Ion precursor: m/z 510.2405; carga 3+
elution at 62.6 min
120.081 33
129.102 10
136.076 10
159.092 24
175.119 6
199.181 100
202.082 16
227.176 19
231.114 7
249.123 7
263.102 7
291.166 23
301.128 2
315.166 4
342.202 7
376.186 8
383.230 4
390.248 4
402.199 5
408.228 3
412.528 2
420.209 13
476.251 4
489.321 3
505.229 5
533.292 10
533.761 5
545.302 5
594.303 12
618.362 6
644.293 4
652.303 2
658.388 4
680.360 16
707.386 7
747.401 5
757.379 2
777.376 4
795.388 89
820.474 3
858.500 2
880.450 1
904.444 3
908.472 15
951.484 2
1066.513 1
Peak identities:
120.08 imm. F
159.09 imm. W
175.12 y1
249.12 a2
390.25 y3
476.25 y8^2+
489.32 y4
533.76 y9^2+
618.36 y5
747.40 y6
951.48 y8
1066.51 y9
Peptide matches:
* EFWDGFEEVSKR [near certain, 99%]
Molecular formula: C70H97N17O22; Matched intensity: 19%; Bonds covered: 7 of 11; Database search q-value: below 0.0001; Species: Mus musculus; Residues the ladder does not order: E1-W3, G5-F6, S10-K11

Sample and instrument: Sample origin: Mus musculus. Digest: trypsin. Acquisition details: instrument Q Exactive HF-X, fragmentation HCD.